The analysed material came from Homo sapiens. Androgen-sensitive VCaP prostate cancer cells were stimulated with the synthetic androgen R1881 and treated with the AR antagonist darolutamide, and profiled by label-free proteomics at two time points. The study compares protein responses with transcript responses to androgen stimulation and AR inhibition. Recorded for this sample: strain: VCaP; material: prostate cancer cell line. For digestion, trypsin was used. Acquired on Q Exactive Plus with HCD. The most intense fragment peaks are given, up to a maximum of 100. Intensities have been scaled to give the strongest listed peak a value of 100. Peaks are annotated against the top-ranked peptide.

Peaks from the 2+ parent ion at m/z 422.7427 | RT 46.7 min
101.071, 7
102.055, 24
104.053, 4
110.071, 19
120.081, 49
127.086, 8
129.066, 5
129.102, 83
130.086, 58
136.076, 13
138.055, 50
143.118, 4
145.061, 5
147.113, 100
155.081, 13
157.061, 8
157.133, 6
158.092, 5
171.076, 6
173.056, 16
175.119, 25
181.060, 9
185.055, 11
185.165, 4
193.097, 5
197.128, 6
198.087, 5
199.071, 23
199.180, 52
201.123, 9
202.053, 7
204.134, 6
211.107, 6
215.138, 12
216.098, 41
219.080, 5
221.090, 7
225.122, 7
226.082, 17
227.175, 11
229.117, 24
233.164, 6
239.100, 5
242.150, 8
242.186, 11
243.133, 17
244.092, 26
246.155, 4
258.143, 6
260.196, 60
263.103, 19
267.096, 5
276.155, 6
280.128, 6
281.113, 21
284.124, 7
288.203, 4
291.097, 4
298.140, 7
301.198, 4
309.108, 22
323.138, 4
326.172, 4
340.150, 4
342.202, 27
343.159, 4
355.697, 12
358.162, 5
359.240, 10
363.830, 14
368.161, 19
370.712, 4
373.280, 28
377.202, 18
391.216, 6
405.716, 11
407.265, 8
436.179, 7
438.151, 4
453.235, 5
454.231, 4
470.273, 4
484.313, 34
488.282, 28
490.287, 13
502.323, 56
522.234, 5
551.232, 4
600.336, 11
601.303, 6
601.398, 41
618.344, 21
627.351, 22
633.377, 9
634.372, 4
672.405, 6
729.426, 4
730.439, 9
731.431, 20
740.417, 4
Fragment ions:
147.113	y1 +K
260.196	y2 +L
373.280	y3 +L
502.323	y4 +E
301.198	y5++ +V
730.439	y6 +E
244.092	b2 +NE
343.159	b3 +V
129.102	y1-H2O
130.086	y1-NH3
242.186	y2-H2O
484.313	y4-H2O
226.082	b2-H2O
216.098	a2
340.150	internal EVE-H2O
342.202	internal VEL
358.162	internal EVE
102.055	imm(E)
Best hit: NEVELLK (confidence 0.99)
PTMs: none
Formula: C37H65N9O13
Monoisotopic mass: 843.4702 Da
Error: +0.8 ppm
Explained intensity: 39%
Bonds covered: 6 of 6
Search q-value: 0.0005
Residues the ladder does not order: none